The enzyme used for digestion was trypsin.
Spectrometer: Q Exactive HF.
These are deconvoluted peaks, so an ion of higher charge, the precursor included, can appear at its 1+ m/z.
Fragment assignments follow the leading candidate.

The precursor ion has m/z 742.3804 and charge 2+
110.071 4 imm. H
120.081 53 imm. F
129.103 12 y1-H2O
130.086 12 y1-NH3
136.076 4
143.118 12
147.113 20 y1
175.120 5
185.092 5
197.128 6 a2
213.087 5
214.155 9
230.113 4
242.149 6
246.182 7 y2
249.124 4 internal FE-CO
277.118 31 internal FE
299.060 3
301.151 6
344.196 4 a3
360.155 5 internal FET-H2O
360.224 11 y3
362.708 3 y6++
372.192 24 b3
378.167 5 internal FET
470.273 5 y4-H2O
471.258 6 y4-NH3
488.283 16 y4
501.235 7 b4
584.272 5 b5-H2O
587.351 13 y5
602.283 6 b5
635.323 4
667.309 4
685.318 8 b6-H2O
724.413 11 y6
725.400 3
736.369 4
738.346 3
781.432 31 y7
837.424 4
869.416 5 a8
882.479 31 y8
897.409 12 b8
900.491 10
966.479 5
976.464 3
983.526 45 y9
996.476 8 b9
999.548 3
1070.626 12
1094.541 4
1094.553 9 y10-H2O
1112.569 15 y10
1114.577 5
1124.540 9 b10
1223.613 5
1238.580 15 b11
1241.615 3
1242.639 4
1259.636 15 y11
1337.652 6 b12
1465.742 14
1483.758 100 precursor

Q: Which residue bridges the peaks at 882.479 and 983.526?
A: Observed difference: 101.047. Matching residue: threonine (T). Residue mass: 101.048.

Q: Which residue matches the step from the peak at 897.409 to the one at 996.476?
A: Gap of 99.067 observed, consistent with residue mass 99.068 for valine (V).

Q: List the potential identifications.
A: [Gln->pyro-Glu]-QIFETTGHVQNVK
Posterior probability: 0.99

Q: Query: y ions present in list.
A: y1, y2, y3, y4, y5, y6, y7, y8, y9, y10 and y11.

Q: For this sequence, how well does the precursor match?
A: Theory gives m/z 742.3806; the error is then -0.3 ppm.